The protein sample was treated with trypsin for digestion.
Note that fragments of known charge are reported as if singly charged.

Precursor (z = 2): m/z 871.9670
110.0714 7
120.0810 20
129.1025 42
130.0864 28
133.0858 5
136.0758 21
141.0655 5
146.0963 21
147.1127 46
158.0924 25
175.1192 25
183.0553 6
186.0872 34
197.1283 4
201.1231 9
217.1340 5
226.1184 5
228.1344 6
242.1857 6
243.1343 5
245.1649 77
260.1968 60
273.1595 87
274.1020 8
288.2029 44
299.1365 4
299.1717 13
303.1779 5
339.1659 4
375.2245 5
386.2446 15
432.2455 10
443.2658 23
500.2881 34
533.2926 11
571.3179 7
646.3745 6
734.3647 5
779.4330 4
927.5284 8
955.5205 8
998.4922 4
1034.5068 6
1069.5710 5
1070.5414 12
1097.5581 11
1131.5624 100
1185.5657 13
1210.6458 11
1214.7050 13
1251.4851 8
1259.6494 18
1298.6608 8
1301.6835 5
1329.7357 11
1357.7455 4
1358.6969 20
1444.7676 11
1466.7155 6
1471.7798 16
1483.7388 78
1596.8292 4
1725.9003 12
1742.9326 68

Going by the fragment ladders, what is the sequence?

Since the precursor at m/z 871.9670 has charge 2+, its neutral mass is 1741.919 Da.

We read the y series from the C-terminus, starting from water plus a proton (19.018):
y1 147.1127: +128.0949 = K
y2 260.1968: +113.0841 = L/I
y3 375.2245: +115.0277 = D
y4 432.2455: +57.0210 = G
y5 533.2926: +101.0471 = T
y6 646.3745: +113.0819 = L/I
y 1214.7050: +568.3305 = a gap, left open
y 1329.7357: +115.0307 = D
y 1444.7676: +115.0319 = D
Going from the last y ion to the whole peptide (MH+): 298.16 = a gap, left open

Beginning at a proton (1.007), read the b ions from the N-terminus:
b2 186.0872: +185.0799 = a gap (could be A + N, or G + Q, in either order)
b3 299.1717: +113.0845 = L/I
b 998.4922: +699.3205 = a gap, left open
b 1097.5581: +99.0659 = V
b 1210.6458: +113.0877 = L/I
b 1483.7388: +273.0930 = a gap (could be S + W, in either order)
b 1596.8292: +113.0904 = L/I
What remains between the final b ion and the whole peptide (MH+, less water)? 128.09 = K

From b 998.4922, y 1214.7050 and the neutral mass: 469.26 = a gap, left open

The steps fix {185.0799}LDD{469.26}VLTGDLK, where a mass stands for residues that they leave open. Mass does not tell L from I, so L stands for either.

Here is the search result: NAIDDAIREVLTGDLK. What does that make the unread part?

The gap of 185.0799 is NA, calculated 185.080.
The gap of 469.26 is AIRE, calculated 469.265.
The peptide's calculated mass is 1741.921 Da.

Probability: 99%
Fragment assignments: 129.1025 = y1-H2O; 130.0864 = y1-NH3; 147.1127 = y1; 158.0924 = a2; 186.0872 = b2; 242.1857 = y2-H2O; 260.1968 = y2; 274.1020 = internal-TGD; 299.1717 = b3; 375.2245 = y3; 432.2455 = y4; 533.2926 = y5; 646.3745 = y6; 779.4330 = y14^2; 998.4922 = b9; 1069.5710 = a10; 1097.5581 = b10; 1210.6458 = b11; 1214.7050 = y11; 1329.7357 = y12; 1444.7676 = y13; 1466.7155 = b14-NH3; 1483.7388 = b14; 1596.8292 = b15; 1742.9326 = precursor